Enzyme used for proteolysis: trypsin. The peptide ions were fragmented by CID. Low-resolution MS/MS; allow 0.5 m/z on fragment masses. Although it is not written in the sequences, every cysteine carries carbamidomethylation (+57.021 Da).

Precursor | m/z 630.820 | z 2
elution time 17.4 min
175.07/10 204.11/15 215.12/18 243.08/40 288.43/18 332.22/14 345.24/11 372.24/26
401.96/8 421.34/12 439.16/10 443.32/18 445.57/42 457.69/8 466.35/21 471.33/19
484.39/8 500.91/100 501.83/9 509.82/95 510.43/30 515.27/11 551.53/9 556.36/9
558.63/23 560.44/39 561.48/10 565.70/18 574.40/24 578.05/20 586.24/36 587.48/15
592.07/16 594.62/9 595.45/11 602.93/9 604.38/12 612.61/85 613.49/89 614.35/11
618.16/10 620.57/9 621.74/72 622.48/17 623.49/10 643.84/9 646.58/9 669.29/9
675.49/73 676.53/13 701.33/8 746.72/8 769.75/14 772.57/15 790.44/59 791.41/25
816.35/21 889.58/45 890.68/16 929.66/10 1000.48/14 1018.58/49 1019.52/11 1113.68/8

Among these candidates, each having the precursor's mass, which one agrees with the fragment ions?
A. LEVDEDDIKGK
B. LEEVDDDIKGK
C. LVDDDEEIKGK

Choose B, LEEVDDDIKGK. Matched b and y ions per candidate: 14 for A, 17 for B and 8 for C.

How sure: almost certain, 99%
Peak identities: y2 (204.11), a2 (215.12), b2 (243.08), y3 (332.22), b3 (372.24), a4 (443.32), y8²⁺ or y4 (445.57), b4 (471.33), y9²⁺ (509.82), y5 (560.44), y5 isotope (561.48), y10²⁺ (574.40), b5 (586.24), parent-H2O²⁺ (621.74), y6 (675.49), y6 isotope (676.53), b6 (701.33), y7 (790.44), y7 isotope (791.41), b7 (816.35), y8 (889.58), y8 isotope (890.68), y9 (1018.58), y9 isotope (1019.52)